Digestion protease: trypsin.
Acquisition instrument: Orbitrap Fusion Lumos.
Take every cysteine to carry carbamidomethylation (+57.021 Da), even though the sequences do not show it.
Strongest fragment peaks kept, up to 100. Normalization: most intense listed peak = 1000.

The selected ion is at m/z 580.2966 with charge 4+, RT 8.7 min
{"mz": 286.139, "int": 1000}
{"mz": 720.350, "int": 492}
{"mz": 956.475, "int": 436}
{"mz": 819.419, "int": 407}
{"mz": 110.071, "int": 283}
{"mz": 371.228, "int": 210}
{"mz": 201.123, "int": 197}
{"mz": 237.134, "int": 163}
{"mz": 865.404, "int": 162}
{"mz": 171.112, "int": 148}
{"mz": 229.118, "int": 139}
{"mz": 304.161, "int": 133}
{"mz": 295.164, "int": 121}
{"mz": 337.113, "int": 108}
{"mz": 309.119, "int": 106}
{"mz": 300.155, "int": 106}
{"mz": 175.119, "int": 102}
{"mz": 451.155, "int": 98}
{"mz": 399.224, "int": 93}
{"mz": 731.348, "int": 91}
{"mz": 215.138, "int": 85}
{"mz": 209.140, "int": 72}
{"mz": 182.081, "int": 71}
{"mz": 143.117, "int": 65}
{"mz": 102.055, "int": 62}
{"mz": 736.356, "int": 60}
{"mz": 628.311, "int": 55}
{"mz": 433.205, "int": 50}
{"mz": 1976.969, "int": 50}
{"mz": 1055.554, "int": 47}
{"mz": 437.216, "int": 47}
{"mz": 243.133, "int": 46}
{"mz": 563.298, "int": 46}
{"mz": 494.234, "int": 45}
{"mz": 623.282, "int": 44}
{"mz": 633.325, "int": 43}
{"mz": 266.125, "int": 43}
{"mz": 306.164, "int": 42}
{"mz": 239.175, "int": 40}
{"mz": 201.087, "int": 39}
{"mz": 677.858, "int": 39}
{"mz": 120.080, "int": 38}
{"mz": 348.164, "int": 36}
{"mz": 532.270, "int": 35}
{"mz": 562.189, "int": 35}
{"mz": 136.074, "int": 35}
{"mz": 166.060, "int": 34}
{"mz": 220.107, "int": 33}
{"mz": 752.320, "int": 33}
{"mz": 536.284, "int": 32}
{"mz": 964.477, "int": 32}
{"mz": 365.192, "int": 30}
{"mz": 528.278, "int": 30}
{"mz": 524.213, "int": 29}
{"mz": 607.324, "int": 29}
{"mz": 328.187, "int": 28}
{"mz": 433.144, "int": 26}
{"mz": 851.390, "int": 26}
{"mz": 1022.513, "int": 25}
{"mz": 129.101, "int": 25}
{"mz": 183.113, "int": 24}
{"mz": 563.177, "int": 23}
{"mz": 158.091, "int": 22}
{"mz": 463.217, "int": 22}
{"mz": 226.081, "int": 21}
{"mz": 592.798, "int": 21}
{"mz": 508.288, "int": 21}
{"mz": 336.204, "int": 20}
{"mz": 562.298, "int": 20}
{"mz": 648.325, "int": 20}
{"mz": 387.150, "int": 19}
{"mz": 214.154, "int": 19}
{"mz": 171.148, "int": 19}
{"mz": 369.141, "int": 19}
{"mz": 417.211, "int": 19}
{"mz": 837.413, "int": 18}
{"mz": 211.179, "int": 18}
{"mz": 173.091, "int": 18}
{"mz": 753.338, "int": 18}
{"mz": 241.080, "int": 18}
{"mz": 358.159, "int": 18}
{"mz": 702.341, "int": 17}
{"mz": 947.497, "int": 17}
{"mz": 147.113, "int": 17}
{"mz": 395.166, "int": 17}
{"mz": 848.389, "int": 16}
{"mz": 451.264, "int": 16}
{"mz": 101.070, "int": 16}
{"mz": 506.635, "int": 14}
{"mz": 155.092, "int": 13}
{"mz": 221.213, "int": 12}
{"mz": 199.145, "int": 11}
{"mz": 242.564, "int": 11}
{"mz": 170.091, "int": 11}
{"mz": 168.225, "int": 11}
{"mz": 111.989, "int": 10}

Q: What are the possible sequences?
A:
1) IEVHQEEVVAEVHVSTVEER 99%

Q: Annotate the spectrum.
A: 175.12 y1, 304.16 y2, 433.21 y3, 532.27 y4, 633.33 y5, 720.35 y6, 819.42 y7, 956.48 y8, 1055.55 y9, 528.28 y9(2+), 592.80 y10(2+), 628.31 y11(2+), 677.86 y12(2+), 1976.97 y17, 243.13 b2, 607.32 b5, 736.36 b6, 865.40 b7, 964.48 b8, 158.09 y1-NH3, 702.34 y6-H2O, 848.39 b7-NH3, 215.14 a2, 837.41 a7, 300.16 internal VAE, 328.19 internal EVV, 336.20 internal VHV, 358.16 internal EEV, 365.19 internal VHQ, 369.14 internal QEE-H2O, 387.15 internal QEE, 395.17 internal HQE, 399.22 internal EVVA, 437.22 internal AEVH, 494.23 internal EVHQ, 524.21 internal HQEE, 101.07 immonium Q, 102.06 immonium E, 110.07 immonium H

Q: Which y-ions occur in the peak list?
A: y1, y2, y3, y4, y5, y6, y7, y8, y9, y10, y11, y12 and y17.

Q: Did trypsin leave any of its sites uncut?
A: Zero missed sites.